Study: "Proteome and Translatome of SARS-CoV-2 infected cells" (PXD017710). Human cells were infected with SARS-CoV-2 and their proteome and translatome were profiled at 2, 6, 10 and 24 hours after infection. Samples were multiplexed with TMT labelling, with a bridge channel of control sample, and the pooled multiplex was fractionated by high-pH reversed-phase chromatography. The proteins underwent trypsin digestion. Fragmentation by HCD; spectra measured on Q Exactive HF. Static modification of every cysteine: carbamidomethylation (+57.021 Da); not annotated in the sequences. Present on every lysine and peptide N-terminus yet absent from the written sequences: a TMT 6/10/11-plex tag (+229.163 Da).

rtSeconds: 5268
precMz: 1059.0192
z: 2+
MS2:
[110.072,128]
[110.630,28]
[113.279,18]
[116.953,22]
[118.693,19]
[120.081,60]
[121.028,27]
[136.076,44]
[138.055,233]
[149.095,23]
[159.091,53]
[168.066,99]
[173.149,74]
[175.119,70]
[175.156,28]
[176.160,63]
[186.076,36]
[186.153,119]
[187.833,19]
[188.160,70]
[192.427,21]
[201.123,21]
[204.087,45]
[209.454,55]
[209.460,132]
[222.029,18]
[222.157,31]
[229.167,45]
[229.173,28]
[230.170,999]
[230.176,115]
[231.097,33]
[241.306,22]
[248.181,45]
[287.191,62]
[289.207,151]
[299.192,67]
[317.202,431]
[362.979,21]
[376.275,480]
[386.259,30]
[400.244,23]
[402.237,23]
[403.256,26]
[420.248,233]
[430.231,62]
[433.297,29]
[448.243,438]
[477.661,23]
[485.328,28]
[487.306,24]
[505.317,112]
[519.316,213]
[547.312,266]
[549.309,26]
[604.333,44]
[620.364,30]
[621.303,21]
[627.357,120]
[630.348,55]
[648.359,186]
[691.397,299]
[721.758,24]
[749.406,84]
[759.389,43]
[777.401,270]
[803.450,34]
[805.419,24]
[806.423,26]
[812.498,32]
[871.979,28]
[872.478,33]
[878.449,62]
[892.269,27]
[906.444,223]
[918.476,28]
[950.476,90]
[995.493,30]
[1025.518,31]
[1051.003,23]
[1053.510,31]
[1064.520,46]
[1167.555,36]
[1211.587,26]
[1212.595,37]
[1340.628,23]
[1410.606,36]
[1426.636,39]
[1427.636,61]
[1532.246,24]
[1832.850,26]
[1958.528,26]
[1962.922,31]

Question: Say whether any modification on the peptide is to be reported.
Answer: No, none.

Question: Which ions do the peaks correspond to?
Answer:
120.081: immonium F
159.091: immonium W
201.123: VT internal
230.170: intact tag
231.097: TE internal
289.207: a1+
317.202: b1+
376.275: y1+
420.248: a2+
430.231: b2-H2O+
448.243: b2+
487.306: y2-H2O+
505.317: y2+
519.316: a3+
547.312: b3+
620.364: a4+
630.348: b4-H2O+
648.359: b4+
691.397: y3+
749.406: a5+
759.389: b5-H2O+
777.401: b5+
806.423: y4+
878.449: a6+
906.444: b6+
950.476: y6+
1025.518: a7+
1053.510: b7+
1064.520: y7+
1167.555: b8+
1211.587: y8+
1212.595: y8+ 13C
1340.628: y9+
1426.636: b11+
1427.636: b11+ 13C

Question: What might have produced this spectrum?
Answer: SMVTEEFNGSDWEK, 99%

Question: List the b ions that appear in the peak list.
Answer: b1, b2, b3, b4, b5, b6, b7, b8 and b11.

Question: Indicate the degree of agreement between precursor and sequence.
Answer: The m/z should be 1059.0167 in theory, so the error is +2.4 ppm.

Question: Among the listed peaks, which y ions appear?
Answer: y1, y2, y3, y4, y6, y7, y8 and y9.